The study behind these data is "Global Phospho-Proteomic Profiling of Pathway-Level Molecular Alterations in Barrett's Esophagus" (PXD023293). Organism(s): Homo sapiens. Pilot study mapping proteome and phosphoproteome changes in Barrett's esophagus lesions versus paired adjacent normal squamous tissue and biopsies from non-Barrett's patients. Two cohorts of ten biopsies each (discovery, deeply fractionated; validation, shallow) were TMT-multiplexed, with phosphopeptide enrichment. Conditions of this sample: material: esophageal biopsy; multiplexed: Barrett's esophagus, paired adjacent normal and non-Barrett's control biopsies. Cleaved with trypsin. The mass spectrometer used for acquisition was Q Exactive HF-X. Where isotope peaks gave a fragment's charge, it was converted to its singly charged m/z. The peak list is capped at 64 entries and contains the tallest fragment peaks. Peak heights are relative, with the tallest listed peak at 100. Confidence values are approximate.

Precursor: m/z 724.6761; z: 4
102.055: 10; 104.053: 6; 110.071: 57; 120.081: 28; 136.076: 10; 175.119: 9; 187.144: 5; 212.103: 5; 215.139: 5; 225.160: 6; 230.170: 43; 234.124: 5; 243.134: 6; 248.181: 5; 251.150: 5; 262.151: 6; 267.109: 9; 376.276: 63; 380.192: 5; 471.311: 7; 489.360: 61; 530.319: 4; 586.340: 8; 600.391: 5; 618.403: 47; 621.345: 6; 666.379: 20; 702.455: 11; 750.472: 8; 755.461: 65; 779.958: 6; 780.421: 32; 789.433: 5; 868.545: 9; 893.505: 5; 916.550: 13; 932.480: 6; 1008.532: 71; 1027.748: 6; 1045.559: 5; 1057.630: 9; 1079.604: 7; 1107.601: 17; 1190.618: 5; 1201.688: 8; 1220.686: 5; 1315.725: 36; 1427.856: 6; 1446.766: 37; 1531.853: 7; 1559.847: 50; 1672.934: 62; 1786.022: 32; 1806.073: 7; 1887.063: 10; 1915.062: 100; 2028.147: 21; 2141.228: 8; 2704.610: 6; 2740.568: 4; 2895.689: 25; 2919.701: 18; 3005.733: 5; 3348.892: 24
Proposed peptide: (+229.16)-IQDEENK(+229.16)MLLLEILHEIK(+229.16)
Reliability: almost certain, 99%
Modified residues: a TMT 6/10/11-plex tag on the N-terminus, a TMT 6/10/11-plex tag on K7 and a TMT 6/10/11-plex tag on K18
Chemical formula: C122[13C]12H226N27[15N]3O37S
Precursor error: -0.2 ppm
Matched intensity: 67%
Bond coverage: 13 of 17
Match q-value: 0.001
Taxon: Homo sapiens
Measured neutral mass: 2894.675 Da
Fragment ions:
1915.06 → b12
755.46 → y4
376.28 → y1
1672.93 → b10
489.36 → y2
110.07 → immonium H
1559.85 → b9
618.40 → y3
230.17 → tag ion
1446.77 → b8
1315.73 → b7
1786.02 → b11
2895.69 → precursor
2028.15 → b13
102.06 → immonium E
1887.06 → a12
868.55 → y5
267.11 → internal HE
586.34 → b3
2141.23 → b14
1531.85 → a9
471.31 → b2
243.13 → internal LE
104.05 → immonium M
600.39 → y3-H2O
893.51 → b11 2+
251.15 → internal LH
380.19 → internal LHE
215.14 → internal LE-CO